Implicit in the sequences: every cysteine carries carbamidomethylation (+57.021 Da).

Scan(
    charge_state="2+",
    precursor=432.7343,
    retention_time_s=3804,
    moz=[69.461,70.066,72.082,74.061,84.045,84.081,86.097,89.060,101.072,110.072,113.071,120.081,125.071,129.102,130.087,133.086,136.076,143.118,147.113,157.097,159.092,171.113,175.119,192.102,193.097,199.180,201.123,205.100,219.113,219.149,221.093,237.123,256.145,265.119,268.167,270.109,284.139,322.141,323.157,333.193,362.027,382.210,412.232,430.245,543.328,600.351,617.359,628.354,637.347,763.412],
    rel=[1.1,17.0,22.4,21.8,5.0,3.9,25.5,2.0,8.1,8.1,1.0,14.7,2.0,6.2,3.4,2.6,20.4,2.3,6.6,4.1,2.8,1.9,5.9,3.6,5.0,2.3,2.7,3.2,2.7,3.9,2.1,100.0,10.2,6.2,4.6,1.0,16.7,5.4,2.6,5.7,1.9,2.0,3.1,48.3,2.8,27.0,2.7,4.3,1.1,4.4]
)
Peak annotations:
147.113 → y1 +K
333.193 → y2 +W
430.245 → y3 +P
543.328 → y4 +L
600.351 → y5 +G
763.412 → y6 +Y
382.210 → y6(2+)
265.119 → b2 +TY
322.141 → b3 +G
129.102 → y1-18
130.087 → y1-17
412.232 → y3-18
74.061 → a1
237.123 → a2
143.118 → GL-28 internal
171.113 → GL internal
193.097 → YG-28 internal
221.093 → YG internal
256.145 → PW-28 internal
268.167 → GLP internal
284.139 → PW internal
70.066 → immonium P
84.081 → immonium K-17
86.097 → immonium L/I
136.076 → immonium Y
159.092 → immonium W
Shortlist:
1) TYGLPWK [confident, 99%]
PTMs: none; Elemental formula: C43H61N9O10; Monoisotopic mass: 863.4541 Da; Explained intensity: 77%; Cleavages seen: 6 of 6; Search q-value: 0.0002; Protein: TlpA family protein disulfide reductase (F7D13_15530, A0ABX6EKR2); Location: 117-123; Measured neutral mass: 863.454 Da

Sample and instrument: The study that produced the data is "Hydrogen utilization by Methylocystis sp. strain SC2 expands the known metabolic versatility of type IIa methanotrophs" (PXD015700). Sample source (organism): Methylocystis hydrogenophila. Digest: trypsin. Instrument for these spectra: Q Exactive.